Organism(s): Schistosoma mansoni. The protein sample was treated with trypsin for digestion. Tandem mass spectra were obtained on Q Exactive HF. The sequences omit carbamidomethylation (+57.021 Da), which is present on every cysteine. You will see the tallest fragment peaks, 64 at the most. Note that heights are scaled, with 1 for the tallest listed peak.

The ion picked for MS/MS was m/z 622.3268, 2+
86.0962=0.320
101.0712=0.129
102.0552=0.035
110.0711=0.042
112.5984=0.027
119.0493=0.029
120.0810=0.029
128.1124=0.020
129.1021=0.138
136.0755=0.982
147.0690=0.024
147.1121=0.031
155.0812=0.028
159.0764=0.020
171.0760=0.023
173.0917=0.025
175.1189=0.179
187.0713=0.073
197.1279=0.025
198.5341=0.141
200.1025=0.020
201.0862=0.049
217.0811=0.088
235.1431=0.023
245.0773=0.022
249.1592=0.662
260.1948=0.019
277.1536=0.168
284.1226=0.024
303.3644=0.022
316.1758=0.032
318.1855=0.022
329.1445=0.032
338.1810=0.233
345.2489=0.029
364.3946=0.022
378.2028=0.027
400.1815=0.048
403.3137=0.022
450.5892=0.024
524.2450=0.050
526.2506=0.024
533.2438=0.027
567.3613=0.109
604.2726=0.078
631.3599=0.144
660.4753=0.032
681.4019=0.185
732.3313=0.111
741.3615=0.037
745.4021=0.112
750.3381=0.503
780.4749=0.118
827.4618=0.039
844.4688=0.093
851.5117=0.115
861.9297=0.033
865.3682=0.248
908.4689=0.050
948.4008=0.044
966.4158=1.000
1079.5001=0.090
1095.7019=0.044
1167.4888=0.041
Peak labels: 175.1189 (y1 +R) | 631.3599 (y5) | 745.4021 (y6 +N) | 844.4688 (y7 +V) | 201.0862 (b2 +AE) | 329.1445 (b3 +Q) | 400.1815 (b4 +A) | 567.3613 (y5-CH4SO) | 681.4019 (y6-CH4SO) | 780.4749 (y7-CH4SO) | 851.5117 (y8-CH4SO) | 173.0917 (a2) | 86.0962 (imm(L/I)) | 101.0712 (imm(Q)) | 102.0552 (imm(E))
Best candidate: AEQAVNPLVM[+15.9949]R
ID confidence: high, 90%
Formula: C52H90N16O17S; Calculated mass: 1242.6391 Da; Precursor error: -0.0 ppm; Bonds covered: 6 of 10; Source protein: Clathrin heavy chain (A0A3Q0KQD5); Location: 1630-1640; Organism: Schistosoma mansoni; Precursor neutral mass: 1242.639 Da
Probably mixed in: YLTDEPGEYR/2 at m/z 621.78, with 277.1536 (b2) | 338.1810 (y2) | 378.2028 (b3) | 524.2450 (y4) | 750.3381 (y6) | 865.3682 (y7) | 966.4158 (y8) | 1079.5001 (y9)